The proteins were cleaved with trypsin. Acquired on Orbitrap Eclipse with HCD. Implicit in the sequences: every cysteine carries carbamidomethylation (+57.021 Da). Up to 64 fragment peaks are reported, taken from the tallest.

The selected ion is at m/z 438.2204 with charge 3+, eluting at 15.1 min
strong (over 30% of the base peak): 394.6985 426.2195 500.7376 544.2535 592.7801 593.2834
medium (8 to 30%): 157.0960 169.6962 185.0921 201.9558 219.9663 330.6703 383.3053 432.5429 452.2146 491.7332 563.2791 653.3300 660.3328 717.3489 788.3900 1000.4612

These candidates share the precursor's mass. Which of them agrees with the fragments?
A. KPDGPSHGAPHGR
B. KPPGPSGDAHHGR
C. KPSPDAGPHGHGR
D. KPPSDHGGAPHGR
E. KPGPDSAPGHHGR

The answer is C. b and y ion matches: 2 for A, 2 for B, 14 for C, 5 for D and 6 for E.

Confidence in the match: near certain, 99%
Labelled peaks: 157.0960 b3(2+), 185.0921 int. PS, 330.6703 y6(2+), 394.6985 y8(2+), 426.2195 y4, 432.5429 precursor-17(3+), 452.2146 y9(2+), 491.7332 y10-18(2+), 500.7376 y10(2+), 544.2535 y11(2+), 563.2791 y5, 592.7801 y12(2+), 593.2834 y12(2+) isotope, 653.3300 b7, 660.3328 y6, 717.3489 y7, 788.3900 y8, 1000.4612 y10